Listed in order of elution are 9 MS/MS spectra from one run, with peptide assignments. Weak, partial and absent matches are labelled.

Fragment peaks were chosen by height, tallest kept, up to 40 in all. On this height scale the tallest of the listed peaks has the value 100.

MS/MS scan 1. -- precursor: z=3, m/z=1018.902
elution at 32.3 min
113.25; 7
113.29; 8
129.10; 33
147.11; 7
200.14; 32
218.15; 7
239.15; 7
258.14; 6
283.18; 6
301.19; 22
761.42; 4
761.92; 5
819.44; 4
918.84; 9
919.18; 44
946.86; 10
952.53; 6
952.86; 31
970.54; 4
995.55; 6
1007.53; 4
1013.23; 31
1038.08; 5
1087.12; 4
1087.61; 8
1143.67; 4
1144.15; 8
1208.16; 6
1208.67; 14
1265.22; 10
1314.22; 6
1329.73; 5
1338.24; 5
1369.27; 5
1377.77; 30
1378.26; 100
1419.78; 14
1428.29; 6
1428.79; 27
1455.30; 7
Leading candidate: AKTPEIEIVAPIRDLNLTRTEEIAYAK (highly likely, 90%)
Chemical formula: C136H228N36O43
Protein match: Argininosuccinate synthase (argG, P61527)
Residues: 134-160
Order not shown by the fragments: A1-K2, P4-I6, E7-D14, L15-Y25
Fragment matches:
- y1-H2O, 129.10
- y1, 147.11
- b2, 200.14
- y2, 218.15
- b3-H2O, 283.18
- b3, 301.19
- y13++, 761.42
- y13++ M+1, 761.92
- y24+++, 918.84
- y25+++, 952.53
- p-NH3+++, 1013.23
- y21++, 1208.16
- y21++ M+1, 1208.67
- y24++, 1377.77
- y25-NH3++, 1419.78
- y25++, 1428.29

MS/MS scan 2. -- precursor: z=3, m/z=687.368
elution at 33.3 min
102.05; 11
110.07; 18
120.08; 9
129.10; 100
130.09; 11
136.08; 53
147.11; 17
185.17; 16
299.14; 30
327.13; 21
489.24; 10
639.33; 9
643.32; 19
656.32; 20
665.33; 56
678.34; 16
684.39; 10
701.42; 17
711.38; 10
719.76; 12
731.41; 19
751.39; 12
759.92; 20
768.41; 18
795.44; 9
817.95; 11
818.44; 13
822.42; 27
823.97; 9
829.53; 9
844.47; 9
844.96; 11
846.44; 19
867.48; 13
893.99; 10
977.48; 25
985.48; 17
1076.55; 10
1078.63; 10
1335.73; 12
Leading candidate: YYVVNGGETLNLKDISFK (highly likely, 90%)
Chemical formula: C95H146N22O29
Protein match: ATP/GTP-binding site motif A (P-loop):ABC transporter:AAA ATPase (MMP1630, Q6LWS6)
Residues: 264-281
Order not shown by the fragments: G6-F17
Fragment matches:
- imm(E), 102.05
- imm(F), 120.08
- y1-H2O, 129.10
- y1-NH3, 130.09
- imm(Y), 136.08
- y1, 147.11
- a2, 299.14
- b2, 327.13
- b6-H2O, 678.34
- y13++, 711.38
- y14++, 768.41
- y15++, 817.95
- y15++ M+1, 818.44
- y16++, 867.48

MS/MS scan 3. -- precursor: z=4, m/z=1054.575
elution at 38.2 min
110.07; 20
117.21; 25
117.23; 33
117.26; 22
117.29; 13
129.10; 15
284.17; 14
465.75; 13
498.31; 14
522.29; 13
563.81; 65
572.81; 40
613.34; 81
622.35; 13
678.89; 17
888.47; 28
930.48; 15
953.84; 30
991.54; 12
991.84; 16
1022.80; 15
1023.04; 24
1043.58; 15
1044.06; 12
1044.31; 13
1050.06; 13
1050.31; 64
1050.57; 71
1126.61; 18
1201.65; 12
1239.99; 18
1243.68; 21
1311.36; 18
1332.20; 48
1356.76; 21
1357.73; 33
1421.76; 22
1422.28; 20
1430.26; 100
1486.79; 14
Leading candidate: VARPEFMVLTVLPVPPVTVRPSITLESGERSEDDLTHK (about even, 60%); something unlisted (about even, 40%)
Fragment matches:
- imm(H), 110.07
- y1-H2O, 129.10
- y2, 284.17
- b8++, 465.75
- y4, 498.31
- b9++, 522.29
- b10-H2O++, 563.81
- b10++, 572.81
- y5, 613.34
- b11++, 622.35
- b12++, 678.89
- y24+++, 888.47
- b8, 930.48
- y26+++, 953.84
- y27+++, 991.54
- b9, 1043.58
- p-H2O++++, 1050.06
- p-NH3++++, 1050.31
- p-NH3++++ M+1, 1050.57
- b10-H2O, 1126.61
- b33+++, 1201.65
- b34+++, 1239.99
- b11, 1243.68
- b36+++, 1311.36
- y24++, 1332.20
- b12, 1356.76
- y26-NH3++, 1421.76
- y26++, 1430.26
- y27++, 1486.79

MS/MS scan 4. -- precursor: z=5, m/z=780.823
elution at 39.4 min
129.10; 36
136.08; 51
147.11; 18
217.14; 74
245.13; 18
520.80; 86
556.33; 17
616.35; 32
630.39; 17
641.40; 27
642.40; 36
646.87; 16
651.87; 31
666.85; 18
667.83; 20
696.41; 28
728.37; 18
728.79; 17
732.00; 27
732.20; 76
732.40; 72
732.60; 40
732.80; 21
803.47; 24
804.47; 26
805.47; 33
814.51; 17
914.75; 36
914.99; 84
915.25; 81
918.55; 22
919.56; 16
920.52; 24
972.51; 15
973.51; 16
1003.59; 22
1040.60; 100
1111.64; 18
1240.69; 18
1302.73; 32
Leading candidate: MIPKEEIMGIFEKYNKDEVTIVTVGSHTSLHILK (about even, 60%); something unlisted (about even, 40%)
Fragment matches:
- y1-H2O, 129.10
- imm(Y), 136.08
- y1, 147.11
- a2, 217.14
- b2, 245.13
- y12++, 646.87
- y13++, 696.41
- b6, 728.37
- y32^5, 732.00
- y32^5 M+1, 732.20
- y32^5 M+2, 732.40
- y32^5 M+3, 732.60
- y15++, 803.47
Likely co-fragmented peptide: YKLKIEEVVEAPEAIALEVAK (3+), giving y6 630.39, y8 814.51, b8 1003.59, y10 1040.60, y11 1111.64, y12 1240.69, b11 1302.73

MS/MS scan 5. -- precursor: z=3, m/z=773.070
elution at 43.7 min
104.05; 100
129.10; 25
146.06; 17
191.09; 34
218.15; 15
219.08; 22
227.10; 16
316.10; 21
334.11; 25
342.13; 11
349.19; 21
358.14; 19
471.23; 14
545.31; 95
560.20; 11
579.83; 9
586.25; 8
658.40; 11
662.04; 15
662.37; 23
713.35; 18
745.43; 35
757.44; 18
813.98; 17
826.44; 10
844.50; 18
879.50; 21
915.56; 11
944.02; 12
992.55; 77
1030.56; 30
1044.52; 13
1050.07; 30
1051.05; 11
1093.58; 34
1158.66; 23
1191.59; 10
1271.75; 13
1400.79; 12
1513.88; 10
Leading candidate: MSDPEMILEIKDAVSIPVMAK (almost certain, 99%)
Chemical formula: C101H173N23O32S3
Protein match: Pyridoxal 5'-phosphate synthase subunit PdxS (pdxS, Q6M115)
Residues: 61-81
Order not shown by the fragments: D12-A13, P17-V18, A20-K21
Fragment matches:
- imm(M), 104.05
- y1-H2O, 129.10
- a2, 191.09
- y2, 218.15
- b2, 219.08
- internal-PE, 227.10
- b3-H2O, 316.10
- b3, 334.11
- internal-DPE, 342.13
- y3, 349.19
- internal-PEM, 358.14
- internal-PEMI, 471.23
- y5, 545.31
- b5, 560.20
- y11++, 579.83
- y6, 658.40
- y18+++, 662.04
- y18+++ M+1, 662.37
- internal-PEMILE, 713.35
- y7, 745.43
- y14++, 757.44
- y15++, 813.98
- y8, 844.50
- y16++, 879.50
- y17++, 944.02
- y18++, 992.55
- y10, 1030.56
- y19++, 1050.07
- y20++, 1093.58
- y11, 1158.66
- y12, 1271.75
- y13, 1400.79
- y14, 1513.88

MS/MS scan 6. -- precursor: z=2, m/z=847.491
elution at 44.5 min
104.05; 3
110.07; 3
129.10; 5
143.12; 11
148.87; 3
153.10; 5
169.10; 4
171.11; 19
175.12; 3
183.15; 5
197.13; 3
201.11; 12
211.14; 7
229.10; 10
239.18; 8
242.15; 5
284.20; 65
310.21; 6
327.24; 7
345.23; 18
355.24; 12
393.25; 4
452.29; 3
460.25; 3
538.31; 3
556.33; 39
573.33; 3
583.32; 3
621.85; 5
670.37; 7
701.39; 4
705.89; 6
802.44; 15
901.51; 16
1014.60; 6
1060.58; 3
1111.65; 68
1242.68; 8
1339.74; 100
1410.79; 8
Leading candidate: GILAPMPIVTQLDGLR (about even, 50%); GLLAPMPIVTQLDGLR (about even, 50%)
Fragment matches (top candidate):
- imm(M), 104.05
- a2, 143.12
- b2-H2O, 153.10
- internal-AP, 169.10
- b2, 171.11
- y1, 175.12
- internal-PI-CO, 183.15
- internal-PM-CO, 201.11
- internal-PI, 211.14
- internal-PM, 229.10
- internal-QL, 242.15
- b3, 284.20
- internal-PIV, 310.21
- a4, 327.24
- y3, 345.23
- b4, 355.24
- b5, 452.29
- y4, 460.25
- internal-PMPIV, 538.31
- y10++, 556.33
- y5, 573.33
- b6, 583.32
- y11++, 621.85
- y12++, 670.37
- y6, 701.39
- y13++, 705.89
- y7, 802.44
- y8, 901.51
- y9, 1014.60
- y10, 1111.65
- y11, 1242.68
- y12, 1339.74
- y13, 1410.79

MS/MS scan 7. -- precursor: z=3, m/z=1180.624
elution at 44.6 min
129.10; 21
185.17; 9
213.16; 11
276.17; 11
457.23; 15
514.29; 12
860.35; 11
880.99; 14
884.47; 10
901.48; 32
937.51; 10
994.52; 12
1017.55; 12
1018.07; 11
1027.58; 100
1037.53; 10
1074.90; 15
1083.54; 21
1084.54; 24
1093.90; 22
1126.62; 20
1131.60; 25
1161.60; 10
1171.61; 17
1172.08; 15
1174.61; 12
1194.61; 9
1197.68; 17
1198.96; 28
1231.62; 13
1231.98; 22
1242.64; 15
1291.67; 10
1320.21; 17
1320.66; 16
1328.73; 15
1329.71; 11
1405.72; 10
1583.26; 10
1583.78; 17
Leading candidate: AEGFVVKDITGKELDEFLKEYNIPGISGVDTR (about even, 60%); something unlisted (about even, 40%)
Fragment matches:
- y2, 276.17
- y9, 901.48
- y19++, 1083.54
- p-H2O+++, 1174.61
- y22-H2O++, 1231.62
- y12, 1291.67
- b23++, 1320.21

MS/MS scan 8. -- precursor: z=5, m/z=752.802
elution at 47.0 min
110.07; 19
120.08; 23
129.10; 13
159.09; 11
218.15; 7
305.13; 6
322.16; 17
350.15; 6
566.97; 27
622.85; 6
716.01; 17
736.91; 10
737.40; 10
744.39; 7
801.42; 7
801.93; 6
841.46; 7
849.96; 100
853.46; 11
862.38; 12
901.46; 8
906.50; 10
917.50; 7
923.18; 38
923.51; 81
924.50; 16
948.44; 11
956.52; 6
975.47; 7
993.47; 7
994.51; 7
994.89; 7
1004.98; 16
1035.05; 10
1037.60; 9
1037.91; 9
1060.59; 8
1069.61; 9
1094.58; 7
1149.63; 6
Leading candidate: WYGGSVETLPLLEKNNFLPELDAISKEVRENAK (highly likely, 90%)
Chemical formula: C170H267N43O53
Protein match: LL-diaminopimelate aminotransferase (dapL, Q6LX26)
Residues: 149-181
Order not shown by the fragments: W1-Y2, G3-L9, P10-N16, P19-E20, L21-D22, A23-I24, S25-N31, A32-K33
Fragment matches:
- imm(F), 120.08
- y1-H2O, 129.10
- imm(W), 159.09
- y2, 218.15
- a2, 322.16
- b2, 350.15
- y15+++, 566.97
- y11++, 622.85
- y13++, 736.91
- y13++ M+1, 737.40
- y15++, 849.96
- b8-H2O, 862.38
- b16++, 901.46
- y16++, 906.50
- y24+++, 923.18
- y24+++ M+1, 923.51
- y8-NH3, 956.52
- b9, 993.47
- y9, 1060.59

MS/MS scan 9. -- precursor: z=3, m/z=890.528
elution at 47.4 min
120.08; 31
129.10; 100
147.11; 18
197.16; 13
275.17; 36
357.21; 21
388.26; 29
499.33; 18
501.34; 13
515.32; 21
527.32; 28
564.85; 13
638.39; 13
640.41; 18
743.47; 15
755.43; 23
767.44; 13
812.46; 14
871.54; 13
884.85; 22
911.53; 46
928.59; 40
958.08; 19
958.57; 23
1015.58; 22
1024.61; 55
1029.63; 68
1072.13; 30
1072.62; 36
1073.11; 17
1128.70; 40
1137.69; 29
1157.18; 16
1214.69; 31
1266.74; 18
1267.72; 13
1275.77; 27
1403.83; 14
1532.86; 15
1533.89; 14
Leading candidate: KIDGIIDGVLIEQFVTGKEIIIGAK (almost certain, 99%)
Chemical formula: C123H209N29O36
Protein match: acetate--CoA ligase (ADP-forming) (acd, Q6M0L7)
Residues: 571-595
Order not shown by the fragments: K1-I2, G4-I5, G17-K18, E19-I20, G23-A24
Fragment matches:
- imm(F), 120.08
- y1-H2O, 129.10
- y1, 147.11
- y3, 275.17
- b3, 357.21
- y4, 388.26
- a5, 499.33
- y5, 501.34
- y10++, 515.32
- b5, 527.32
- y11++, 564.85
- y12++, 638.39
- b6, 640.41
- y7, 743.47
- b7, 755.43
- b8, 812.46
- p-NH3+++, 884.85
- b9, 911.53
- y9, 928.59
- y18++, 958.08
- y19++, 1015.58
- b10, 1024.61
- y10, 1029.63
- y20++, 1072.13
- y11, 1128.70
- b11, 1137.69
- y22++, 1157.18
- y23++, 1214.69
- b12, 1266.74
- y12, 1275.77
- y13, 1403.83
- y14, 1532.86

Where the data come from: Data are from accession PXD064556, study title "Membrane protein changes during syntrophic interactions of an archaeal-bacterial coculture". Species in the dataset: Nitratidesulfovibrio vulgaris str. Hildenborough and Methanococcus maripaludis S2. Sample details: treatment: monoculture; material: whole cells; medium: CCMA medium, anaerobic, 37 °C; time: stationary phase. Digest: trypsin. Mass spectrometer: Orbitrap Exploris 480. Fragmentation method: HCD.